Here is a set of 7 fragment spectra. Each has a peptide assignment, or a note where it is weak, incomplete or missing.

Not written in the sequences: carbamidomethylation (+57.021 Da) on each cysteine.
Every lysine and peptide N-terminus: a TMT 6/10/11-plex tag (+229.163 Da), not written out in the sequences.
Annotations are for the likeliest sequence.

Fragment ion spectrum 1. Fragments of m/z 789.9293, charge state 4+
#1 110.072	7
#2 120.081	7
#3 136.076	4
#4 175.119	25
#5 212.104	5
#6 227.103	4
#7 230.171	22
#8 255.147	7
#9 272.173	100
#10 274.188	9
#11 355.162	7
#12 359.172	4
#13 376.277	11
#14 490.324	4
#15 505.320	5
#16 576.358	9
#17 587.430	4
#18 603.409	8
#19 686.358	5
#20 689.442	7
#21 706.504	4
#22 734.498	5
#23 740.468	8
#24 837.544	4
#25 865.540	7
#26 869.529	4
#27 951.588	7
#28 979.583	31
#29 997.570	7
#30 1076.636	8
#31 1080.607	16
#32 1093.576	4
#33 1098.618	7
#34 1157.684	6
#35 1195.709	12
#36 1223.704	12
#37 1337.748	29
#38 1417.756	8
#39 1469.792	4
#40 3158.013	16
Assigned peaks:
ion	m/z
y(1)+ +R	175.119
y(2)+ +P	272.173
b(1)+ +K	587.430
b(2)+ +F	734.498
b(3)+ +M	865.540
b(4)+ +N	979.583
b(5)+ +P	1076.636
b(6)+ +F	1223.704
b(7)+ +N	1337.748
y(2)-NH3+	255.147
a(2)+	706.504
a(3)+	837.544
a(4)+	951.588
a(6)+	1195.709
internal NP	212.104
internal NPF	359.172
imm(F)	120.081
imm(Y)	136.076
tag ion	230.171
Proposed peptide: KFMNPFNMPNLYQKLESDPR 0.90
PTMs: only the fixed ones
Intensity explained: 66%
Bonds covered: 9 of 19
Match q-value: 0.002
Organism: Homo sapiens
Precursor neutral mass: 3155.688 Da

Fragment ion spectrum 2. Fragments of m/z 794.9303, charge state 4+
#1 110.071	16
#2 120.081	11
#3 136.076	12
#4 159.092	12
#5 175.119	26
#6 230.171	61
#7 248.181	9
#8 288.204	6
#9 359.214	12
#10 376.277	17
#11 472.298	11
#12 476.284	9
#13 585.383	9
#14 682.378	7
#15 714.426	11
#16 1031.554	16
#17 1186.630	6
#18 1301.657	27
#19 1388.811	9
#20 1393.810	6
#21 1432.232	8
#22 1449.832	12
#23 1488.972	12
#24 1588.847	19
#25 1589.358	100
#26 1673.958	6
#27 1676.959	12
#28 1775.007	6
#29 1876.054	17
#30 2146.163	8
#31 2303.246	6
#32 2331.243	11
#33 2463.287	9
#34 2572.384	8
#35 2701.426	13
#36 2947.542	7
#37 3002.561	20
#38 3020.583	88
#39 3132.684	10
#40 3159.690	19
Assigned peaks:
ion	m/z
y(1)+ +R	175.119
y(4)+ +LST	476.284
y(9)+	1031.554
y(10)+ +K	1388.811
y(12)+ +WV	1673.958
y(13)+ +T	1775.007
y(14)+ +T	1876.054
y(19)+	2463.287
b(1)+ +E	359.214
b(2)+ +L	472.298
b(3)+ +I	585.383
b(4)+ +E	714.426
b(8)+	1186.630
b(9)+ +D	1301.657
b(14)+	2146.163
b(16)+ +GQ	2331.243
b(18)+ +LQ	2572.384
b(19)+ +E	2701.426
a(16)+	2303.246
precursor++	1588.847
imm(W)	159.092
tag ion	230.171
Proposed peptide: ELIENSRDDTTWVKGQLQELSTR 0.99
PTMs: only the fixed ones
Intensity explained: 46%
Bonds covered: 14 of 22
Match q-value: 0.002
Organism: Homo sapiens
Precursor neutral mass: 3175.692 Da

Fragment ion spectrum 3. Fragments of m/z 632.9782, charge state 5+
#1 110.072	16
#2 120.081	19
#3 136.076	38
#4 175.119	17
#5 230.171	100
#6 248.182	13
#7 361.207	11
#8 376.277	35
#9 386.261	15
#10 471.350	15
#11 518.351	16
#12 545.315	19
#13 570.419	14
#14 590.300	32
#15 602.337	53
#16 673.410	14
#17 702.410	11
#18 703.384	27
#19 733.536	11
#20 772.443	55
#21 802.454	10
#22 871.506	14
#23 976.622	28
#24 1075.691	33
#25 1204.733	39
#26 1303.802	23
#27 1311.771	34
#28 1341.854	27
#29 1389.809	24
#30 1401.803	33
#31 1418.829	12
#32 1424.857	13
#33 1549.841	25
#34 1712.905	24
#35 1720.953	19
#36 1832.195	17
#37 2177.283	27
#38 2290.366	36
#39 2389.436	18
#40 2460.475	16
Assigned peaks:
ion	m/z
y(1)+ +K	376.277
y(2)+ +K	733.536
y(4)+ +NE	976.622
y(5)+ +V	1075.691
y(6)+ +E	1204.733
y(7)+ +V	1303.802
y(8)+ +D	1418.829
y(12)+	1720.953
y(14)+ +KV	2177.283
y(15)+ +L	2290.366
y(16)+ +V	2389.436
y(17)+ +A	2460.475
b(3)+ +LSD	545.315
b(4)+ +G	602.337
b(6)+ +VA	772.443
b(7)+ +V	871.506
b(9)+ +LK	1341.854
y(8)-NH3+	1401.803
internal LK	471.350
internal VLK	570.419
tag ion	230.171
Proposed peptide: LSDGVAVLKVGGTSDVEVNEKK 0.99
PTMs: only the fixed ones
Intensity explained: 62%
Bonds covered: 15 of 21
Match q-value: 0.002
Organism: Homo sapiens
Precursor neutral mass: 3159.855 Da

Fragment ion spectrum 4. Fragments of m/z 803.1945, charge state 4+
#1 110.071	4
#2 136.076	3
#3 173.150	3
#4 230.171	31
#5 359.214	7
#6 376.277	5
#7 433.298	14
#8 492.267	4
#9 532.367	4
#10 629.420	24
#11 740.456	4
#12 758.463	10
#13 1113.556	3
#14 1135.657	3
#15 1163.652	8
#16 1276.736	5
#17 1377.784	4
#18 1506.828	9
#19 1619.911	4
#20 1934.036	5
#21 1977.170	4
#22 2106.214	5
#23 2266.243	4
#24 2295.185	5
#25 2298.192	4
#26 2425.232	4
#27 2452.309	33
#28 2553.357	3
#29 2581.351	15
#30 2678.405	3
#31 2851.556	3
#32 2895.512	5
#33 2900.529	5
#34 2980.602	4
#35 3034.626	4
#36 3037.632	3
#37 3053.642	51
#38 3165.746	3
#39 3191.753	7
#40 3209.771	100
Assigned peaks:
ion	m/z
y(1)+ +K	376.277
y(2)+ +G	433.298
y(3)+ +V	532.367
y(4)+ +P	629.420
y(5)+ +E	758.463
y(13)+	1934.036
y(19)+	2851.556
b(1)+ +E	359.214
b(6)+	1163.652
b(7)+ +I	1276.736
b(8)+ +T	1377.784
b(9)+ +E	1506.828
b(10)+ +I	1619.911
b(11)+ +K	1977.170
b(12)+ +E	2106.214
b(13)+ +C	2266.243
b(15)+ +AD	2452.309
b(16)+ +E	2581.351
b(17)+ +P	2678.405
y(5)-H2O+	740.456
a(6)+	1135.657
a(16)+	2553.357
precursor+	3209.771
tag ion	230.171
Proposed peptide: EVCKSTITEIKECADEPVGK 0.99
PTMs: only the fixed ones
Intensity explained: 73%
Bonds covered: 14 of 19
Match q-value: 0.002
Organism: Homo sapiens
Precursor neutral mass: 3208.749 Da

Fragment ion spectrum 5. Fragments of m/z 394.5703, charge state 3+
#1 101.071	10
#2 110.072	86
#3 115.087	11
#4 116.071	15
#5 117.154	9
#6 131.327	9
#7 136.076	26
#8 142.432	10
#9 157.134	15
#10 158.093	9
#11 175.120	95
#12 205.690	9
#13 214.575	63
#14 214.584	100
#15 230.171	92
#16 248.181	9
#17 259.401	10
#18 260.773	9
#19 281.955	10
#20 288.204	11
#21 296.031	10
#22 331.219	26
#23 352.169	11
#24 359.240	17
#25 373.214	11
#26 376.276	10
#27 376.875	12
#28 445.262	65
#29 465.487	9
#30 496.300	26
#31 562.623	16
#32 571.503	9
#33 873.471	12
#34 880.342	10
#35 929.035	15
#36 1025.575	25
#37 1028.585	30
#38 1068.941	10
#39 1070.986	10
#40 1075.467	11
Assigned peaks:
ion	m/z
y(1)+ +R	175.120
y(2)+ +I	288.204
y(3)+ +A	359.240
y(4)+ +H	496.300
b(1)+ +T	331.219
b(2)+ +N	445.262
y(1)-NH3+	158.093
imm(Q)	101.071
imm(H)	110.072
tag ion	230.171
Proposed peptide: TNLQHAIR 0.95
PTMs: only the fixed ones
Intensity explained: 46%
Bonds covered: 6 of 7
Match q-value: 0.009
Organism: Homo sapiens
Precursor neutral mass: 1180.689 Da

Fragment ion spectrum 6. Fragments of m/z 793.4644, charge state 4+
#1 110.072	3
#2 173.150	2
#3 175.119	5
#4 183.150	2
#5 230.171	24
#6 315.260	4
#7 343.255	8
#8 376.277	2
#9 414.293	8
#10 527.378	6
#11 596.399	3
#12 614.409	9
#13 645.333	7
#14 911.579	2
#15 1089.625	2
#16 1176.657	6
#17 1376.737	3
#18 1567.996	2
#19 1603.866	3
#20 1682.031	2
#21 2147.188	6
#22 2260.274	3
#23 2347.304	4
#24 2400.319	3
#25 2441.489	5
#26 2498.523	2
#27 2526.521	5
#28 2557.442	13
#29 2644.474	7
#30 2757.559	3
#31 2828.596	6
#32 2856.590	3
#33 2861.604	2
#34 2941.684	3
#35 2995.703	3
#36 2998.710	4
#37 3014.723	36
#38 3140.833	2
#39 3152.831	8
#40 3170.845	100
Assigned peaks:
ion	m/z
y(1)+ +R	175.119
y(7)+	645.333
y(9)+ +SK	1089.625
y(10)+ +S	1176.657
y(12)+ +AE	1376.737
y(14)+ +NL	1603.866
y(17)+ +GKE	2147.188
y(18)+ +L	2260.274
y(19)+ +S	2347.304
y(21)+ +PL	2557.442
y(22)+ +S	2644.474
y(23)+ +L	2757.559
y(24)+ +A	2828.596
b(1)+ +L	343.255
b(2)+ +A	414.293
b(3)+ +L	527.378
b(4)+ +S	614.409
b(7)+ +PLS	911.579
b(11)+	1567.996
b(12)+ +N	1682.031
b(18)+	2526.521
b(4)-H2O+	596.399
a(1)+	315.260
a(18)+	2498.523
precursor+	3170.845
tag ion	230.171
Proposed peptide: LALSPLSLGKENLAESSKPTAGGSR 0.99
PTMs: only the fixed ones
Intensity explained: 75%
Bonds covered: 14 of 24
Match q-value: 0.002
Organism: Homo sapiens
Precursor neutral mass: 3169.828 Da

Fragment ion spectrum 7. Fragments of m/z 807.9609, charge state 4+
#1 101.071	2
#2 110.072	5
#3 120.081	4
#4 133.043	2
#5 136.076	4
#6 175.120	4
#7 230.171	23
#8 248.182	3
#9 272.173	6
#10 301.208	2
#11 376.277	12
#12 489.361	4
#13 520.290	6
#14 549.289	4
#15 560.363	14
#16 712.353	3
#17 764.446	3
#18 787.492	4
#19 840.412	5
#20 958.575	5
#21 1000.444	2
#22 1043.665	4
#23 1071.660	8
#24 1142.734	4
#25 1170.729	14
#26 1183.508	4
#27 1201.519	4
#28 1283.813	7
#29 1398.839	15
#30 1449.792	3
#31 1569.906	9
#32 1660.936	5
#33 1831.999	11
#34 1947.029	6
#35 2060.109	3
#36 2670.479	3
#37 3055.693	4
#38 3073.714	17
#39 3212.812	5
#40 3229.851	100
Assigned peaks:
ion	m/z
y(1)+ +K	376.277
y(3)+ +SP	560.363
b(1)+ +A	301.208
y(3)-NH3++	272.173
imm(Q)	101.071
tag ion	230.171
Proposed peptide: AGAVALQALKGSQDSSENDLVRSPK 0.30
Precursor neutral mass: 3227.814 Da

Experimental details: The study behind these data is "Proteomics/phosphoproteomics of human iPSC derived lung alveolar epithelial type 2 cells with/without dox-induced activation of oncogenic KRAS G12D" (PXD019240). The biological source of the sample is Homo sapiens. Digest: trypsin. Data were collected on Q Exactive HF-X. Processing: isotope clusters collapsed and converted to charge 1; other peaks left as measured.